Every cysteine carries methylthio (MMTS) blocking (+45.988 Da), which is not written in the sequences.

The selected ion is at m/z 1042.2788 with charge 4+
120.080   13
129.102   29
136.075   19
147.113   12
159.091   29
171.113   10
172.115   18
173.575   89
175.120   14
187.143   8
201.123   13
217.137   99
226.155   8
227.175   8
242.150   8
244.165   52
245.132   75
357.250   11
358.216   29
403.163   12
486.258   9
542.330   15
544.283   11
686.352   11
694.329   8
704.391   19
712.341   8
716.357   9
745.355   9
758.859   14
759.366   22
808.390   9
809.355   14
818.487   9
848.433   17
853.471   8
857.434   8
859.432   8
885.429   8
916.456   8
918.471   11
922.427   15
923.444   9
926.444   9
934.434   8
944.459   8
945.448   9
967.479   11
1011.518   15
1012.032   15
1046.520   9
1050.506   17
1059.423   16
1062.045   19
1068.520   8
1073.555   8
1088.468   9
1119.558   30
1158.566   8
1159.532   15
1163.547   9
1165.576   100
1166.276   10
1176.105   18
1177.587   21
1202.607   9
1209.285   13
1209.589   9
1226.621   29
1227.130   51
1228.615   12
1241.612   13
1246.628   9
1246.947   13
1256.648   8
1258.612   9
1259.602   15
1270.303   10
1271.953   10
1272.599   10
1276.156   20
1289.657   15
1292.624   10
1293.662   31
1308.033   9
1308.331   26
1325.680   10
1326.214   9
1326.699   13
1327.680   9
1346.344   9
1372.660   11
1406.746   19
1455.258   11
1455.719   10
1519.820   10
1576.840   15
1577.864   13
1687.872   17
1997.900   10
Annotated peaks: 147.113 [y1] | 244.165 [y2] | 357.250 [y3] | 542.330 [y5] | 818.487 [y7] | 967.479 [y8] | 1068.520 [y9] | 1165.576 [y10] | 1293.662 [y11] | 1406.746 [y12] | 1519.820 [y13] | 1576.840 [y14] | 918.471 [y16^2] | 1011.518 [y17^2] | 1062.045 [y18^2] | 1119.558 [y19^2] | 1176.105 [y20^2] | 1226.621 [y21^2] | 1276.156 [y22^2] | 1325.680 [y23^2] | 1246.628 [y32^3] | 1270.303 [y33^3] | 245.132 [b2] | 358.216 [b3] | 544.283 [b5] | 857.434 [b8] | 944.459 [b9] | 1258.612 [b11] | 694.329 [b12^2] | 758.859 [b13^2] | 808.390 [b14^2] | 1308.331 [b34^3] | 129.102 [y1-H2O] | 226.155 [y2-H2O] | 1050.506 [y9-H2O] | 1687.872 [y15-NH3] | 712.341 [b7-NH3] | 926.444 [b9-H2O] | 1241.612 [b11-NH3] | 217.137 [a2] | 916.456 [a9] | 171.113 [int GL] | 201.123 [int VT] | 227.175 [int LL] | 242.150 [int QL] | 403.163 [int DTW] | 486.258 [int KEEV] | 136.075 [imm. Y] | 159.091 [imm. W] | 759.366 [b13^2 iso1] | 1227.130 [y21^2 iso1]
Proposed peptide: MLLADQGQSWKEEVVTIDTWMQGLLKPTCLYGQLPK (prob. 99%)
PTMs: only the fixed ones | Chemical formula: C187H297N45O54S4 | Monoisotopic mass: 4165.0760 Da | Share of listed intensity explained: 62% | Cleavages seen: 28 of 35 | Stretches of unproven order: M1-L2, Q6-Q8, W10-K11, M21-Q22, L30-Y31, G32-Q33

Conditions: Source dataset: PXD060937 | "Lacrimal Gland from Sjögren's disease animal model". Species sampled: Mus musculus. Conditions of this sample: material: lacrimal gland; strain: NOR/LtJ (NOD-derived); health: Sjögren's disease model (dry eye); time: 38 weeks of age; extract: urea lysate, S-Trap tryptic digest. The proteins were cleaved with trypsin. Spectra were recorded on Orbitrap Fusion ETD using HCD fragmentation.